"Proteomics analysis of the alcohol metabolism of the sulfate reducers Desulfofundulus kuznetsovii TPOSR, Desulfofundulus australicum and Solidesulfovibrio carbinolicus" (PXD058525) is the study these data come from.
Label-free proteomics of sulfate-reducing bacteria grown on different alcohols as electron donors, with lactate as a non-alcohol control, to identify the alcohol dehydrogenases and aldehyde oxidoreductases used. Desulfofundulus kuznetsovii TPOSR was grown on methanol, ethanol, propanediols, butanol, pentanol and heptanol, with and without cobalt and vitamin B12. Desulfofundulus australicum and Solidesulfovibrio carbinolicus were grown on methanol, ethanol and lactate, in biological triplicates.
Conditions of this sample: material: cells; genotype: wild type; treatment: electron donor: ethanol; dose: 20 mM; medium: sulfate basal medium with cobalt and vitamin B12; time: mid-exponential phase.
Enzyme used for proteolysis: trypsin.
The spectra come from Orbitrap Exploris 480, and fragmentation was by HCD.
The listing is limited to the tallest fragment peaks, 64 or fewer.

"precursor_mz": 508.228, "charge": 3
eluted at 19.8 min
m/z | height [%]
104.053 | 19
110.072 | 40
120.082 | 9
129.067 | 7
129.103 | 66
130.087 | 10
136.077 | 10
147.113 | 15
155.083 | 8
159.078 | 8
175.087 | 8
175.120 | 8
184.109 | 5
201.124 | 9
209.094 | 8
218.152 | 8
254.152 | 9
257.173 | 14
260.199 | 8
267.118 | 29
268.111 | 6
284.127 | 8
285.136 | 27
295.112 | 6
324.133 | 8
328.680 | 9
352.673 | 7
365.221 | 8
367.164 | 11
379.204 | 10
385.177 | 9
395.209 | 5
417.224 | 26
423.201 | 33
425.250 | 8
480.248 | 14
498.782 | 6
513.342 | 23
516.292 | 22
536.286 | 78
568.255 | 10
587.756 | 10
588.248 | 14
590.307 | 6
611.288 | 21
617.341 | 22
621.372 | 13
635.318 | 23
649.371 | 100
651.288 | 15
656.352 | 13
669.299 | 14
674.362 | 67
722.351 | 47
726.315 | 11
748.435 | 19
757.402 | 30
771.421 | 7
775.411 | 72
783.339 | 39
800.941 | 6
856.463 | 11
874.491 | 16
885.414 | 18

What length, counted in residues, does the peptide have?
14 amino acid residues.

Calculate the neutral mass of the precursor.
Neutral mass: 1521.662 Da; formula: (m/z − 1.00728) × 3.

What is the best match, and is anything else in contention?
FHPGETAGDMDFAK
Est. probability: 99%

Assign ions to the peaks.
- 147.113: y1
- 218.152: y2
- 365.221: y3
- 480.248: y4
- 611.288: y5
- 726.315: y6
- 783.339: y7
- 285.136: b2
- 568.255: b5
- 669.299: b6
- 129.103: y1-18
- 130.087: y1-17
- 201.124: y2-17
- 651.288: b6-18
- 284.127: internal PGE
- 104.053: imm(M)
- 110.072: imm(H)
- 120.082: imm(F)

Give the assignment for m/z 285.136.
The peak at m/z 285.136 is assigned to b2, which represents the first 2 residues (FH), charge 1+.

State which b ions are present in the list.
b2, b5 and b6.

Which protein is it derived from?
Phosphoglycerate kinase (pgk, A0A4P6HL23, Solidesulfovibrio carbinolicus), residues 119 to 132.